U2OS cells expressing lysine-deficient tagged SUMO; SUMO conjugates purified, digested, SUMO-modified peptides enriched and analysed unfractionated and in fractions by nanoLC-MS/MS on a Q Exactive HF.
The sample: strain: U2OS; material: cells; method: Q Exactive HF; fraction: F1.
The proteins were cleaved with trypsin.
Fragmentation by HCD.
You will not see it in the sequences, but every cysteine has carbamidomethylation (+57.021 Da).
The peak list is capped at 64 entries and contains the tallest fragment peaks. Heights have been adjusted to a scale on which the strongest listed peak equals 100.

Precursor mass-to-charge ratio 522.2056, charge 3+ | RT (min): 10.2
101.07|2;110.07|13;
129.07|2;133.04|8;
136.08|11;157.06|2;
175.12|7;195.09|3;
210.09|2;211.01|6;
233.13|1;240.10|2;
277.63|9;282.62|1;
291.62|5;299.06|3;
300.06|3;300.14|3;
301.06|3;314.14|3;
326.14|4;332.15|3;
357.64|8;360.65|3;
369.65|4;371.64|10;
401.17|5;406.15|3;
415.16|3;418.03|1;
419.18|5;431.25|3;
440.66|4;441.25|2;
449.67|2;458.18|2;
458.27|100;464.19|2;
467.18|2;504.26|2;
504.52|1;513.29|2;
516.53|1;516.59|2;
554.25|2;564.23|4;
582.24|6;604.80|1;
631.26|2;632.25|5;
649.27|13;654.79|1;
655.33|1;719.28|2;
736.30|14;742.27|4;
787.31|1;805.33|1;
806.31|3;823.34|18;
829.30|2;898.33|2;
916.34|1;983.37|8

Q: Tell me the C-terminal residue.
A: Residue: arginine (R).

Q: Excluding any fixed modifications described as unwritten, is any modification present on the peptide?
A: No, there is none to report.

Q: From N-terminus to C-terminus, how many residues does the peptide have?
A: Residues: 13.

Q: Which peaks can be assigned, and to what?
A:
y(7): 823.34
y(6): 736.30
y(5): 649.27
H immonium: 110.07
Y immonium: 136.08
b(6) 2+: 371.64
C(cam) immonium: 133.04
y(8): 983.37
y(1): 175.12
b(5): 582.24
y(5)-NH3: 632.25
b(5) 2+: 291.62
b(4): 419.18
b(4)-H2O: 401.17
b(5)-H2O: 564.23
b(6): 742.27
b(7)-H2O 2+: 406.15
b(3)-H2O: 314.14
y(7)-NH3: 806.31
b(7) 2+: 415.16
b(2): 195.09
b(3): 332.15
Q immonium: 101.07
b(8)-H2O 2+: 449.67
y(5)-H2O: 631.26
b(8)-H2O: 898.33
a(5): 554.25
b(4) 2+: 210.09
y(3): 464.19
b(7): 829.30
y(6)-NH3: 719.28
p-NH3 3+: 516.53
y(7)-H2O: 805.33
b(5)-H2O 2+: 282.62
b(8): 916.34

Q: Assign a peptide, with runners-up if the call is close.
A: HGHSYCSSQGCER
Certainty: 0.99

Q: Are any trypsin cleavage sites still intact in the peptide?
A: Zero missed sites.

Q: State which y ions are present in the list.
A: y1, y3, y5, y6, y7 and y8.

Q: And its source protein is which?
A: Cell surface hyaluronidase CEMIP2 (CEMIP2, Q9UHN6), residues 1139 to 1151.

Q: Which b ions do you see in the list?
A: b2, b3, b4, b5, b6, b7 and b8.